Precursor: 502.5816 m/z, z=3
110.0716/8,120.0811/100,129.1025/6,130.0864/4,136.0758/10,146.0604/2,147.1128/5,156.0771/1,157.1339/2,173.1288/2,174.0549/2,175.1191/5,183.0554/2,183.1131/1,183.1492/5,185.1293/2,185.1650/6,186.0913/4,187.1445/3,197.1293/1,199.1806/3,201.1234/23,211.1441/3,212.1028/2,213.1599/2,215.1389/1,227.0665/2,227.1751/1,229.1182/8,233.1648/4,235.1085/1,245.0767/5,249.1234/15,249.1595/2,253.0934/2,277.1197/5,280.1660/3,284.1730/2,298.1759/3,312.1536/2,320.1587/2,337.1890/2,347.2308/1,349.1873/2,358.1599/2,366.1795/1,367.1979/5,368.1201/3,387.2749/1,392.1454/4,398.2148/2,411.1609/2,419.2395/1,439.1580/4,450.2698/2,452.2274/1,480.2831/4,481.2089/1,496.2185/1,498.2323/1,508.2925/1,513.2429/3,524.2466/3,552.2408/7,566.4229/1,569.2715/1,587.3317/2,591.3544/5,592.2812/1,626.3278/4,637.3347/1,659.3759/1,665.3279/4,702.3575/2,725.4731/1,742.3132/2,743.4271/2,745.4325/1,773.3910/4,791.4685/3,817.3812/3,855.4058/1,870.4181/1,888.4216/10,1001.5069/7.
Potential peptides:
#1 FEDILADDHLW[Trp->Kynurenin]K (confidence 0.90)
PTMs: oxidation to kynurenine on W11; Mass error: +2.1 ppm; Intensity explained: 63%; Backbone bonds with an ion: 10 of 11; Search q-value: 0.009
Annotation: {"110.0716": "immonium H", "120.0811": "immonium F", "129.1025": "y(1)-H2O", "130.0864": "y(1)-NH3", "147.1128": "y(1)", "157.1339": "int LA-CO", "185.1293": "int LA", "199.1806": "int IL-CO", "201.1234": "int DI-CO", "227.0665": "int ED-H2O", "227.1751": "int IL", "229.1182": "int DI", "245.0767": "int ED", "249.1234": "a(2)", "253.0934": "int DH", "277.1197": "b(2)", "320.1587": "y(2)-NH3", "337.1890": "y(2)", "358.1599": "int EDI", "366.1795": "int DHL", "368.1201": "int DDH", "392.1454": "b(3)", "439.1580": "int ADDH", "450.2698": "y(3)", "587.3317": "y(4)", "702.3575": "y(5)", "817.3812": "y(6)", "870.4181": "y(7)-H2O", "888.4216": "y(7)", "1001.5069": "y(8)"}

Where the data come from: The study's record names Spodoptera frugiperda and Trichoplusia ni. Conditions of this sample: strain: Sf21; material: cells; extract: tryptic peptides, high pH reversed-phase prefractionated; method: MaxQuant Andromeda peak list, HCD FTMS. The protease used was trypsin. Peaks come from MaxQuant's processed lists, in which most multiply charged fragments are given as 1+.